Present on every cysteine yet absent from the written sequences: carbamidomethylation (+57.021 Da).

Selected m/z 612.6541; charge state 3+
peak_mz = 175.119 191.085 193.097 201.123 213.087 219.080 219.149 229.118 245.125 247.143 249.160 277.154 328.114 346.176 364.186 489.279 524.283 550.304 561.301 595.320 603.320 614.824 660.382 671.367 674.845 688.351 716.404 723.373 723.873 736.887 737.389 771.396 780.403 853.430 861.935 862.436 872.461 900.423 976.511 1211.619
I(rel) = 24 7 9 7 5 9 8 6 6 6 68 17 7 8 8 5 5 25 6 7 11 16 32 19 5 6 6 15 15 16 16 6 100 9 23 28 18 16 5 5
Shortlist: {"LYSMIEARPDWVLSR": "99%"}
Mods: none
Formula: C83H130N22O23S
Theoretical neutral mass: 1834.9400 Da
Precursor error: +0.3 ppm
Backbone bonds with an ion: 9 of 14
From protein: Isoleucine--tRNA ligase (ileS, Q5LNR7)
Position in protein: 491-505
Organism: Ruegeria pomeroyi
Neutral mass: 1834.940 Da
What each peak is: y13++ = 780.403 | a2 = 249.160 | y5 = 660.382 | y14++ isotope = 862.436 | y9++ = 550.304 | y1 = 175.119 | y14++ = 861.935 | y11++ = 671.367 | y7 = 872.461 | b2 = 277.154 | y12++ isotope = 737.389 | y10++ = 614.824 | y12++ = 736.887 | int(SM) = 219.080 | b3 = 364.186 | b3-H2O = 346.176 | int(LS) = 201.123 | int(SM-CO) = 191.085 | y2-NH3 = 245.125 | y13-H2O++ = 771.396 | int(PD) = 213.087 | y10-NH3 = 1211.619

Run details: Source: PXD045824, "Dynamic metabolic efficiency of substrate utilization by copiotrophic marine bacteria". Species in the dataset: Alteromonas macleodii and Ruegeria pomeroyi DSS-3. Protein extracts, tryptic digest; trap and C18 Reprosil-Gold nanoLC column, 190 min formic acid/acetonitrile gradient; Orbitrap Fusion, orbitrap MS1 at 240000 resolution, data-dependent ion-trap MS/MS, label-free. Sample conditions: strain: DSS-3; material: cells; medium: glucose + acetate. Proteolytic enzyme: trypsin. Tandem mass spectra were obtained on Orbitrap Fusion.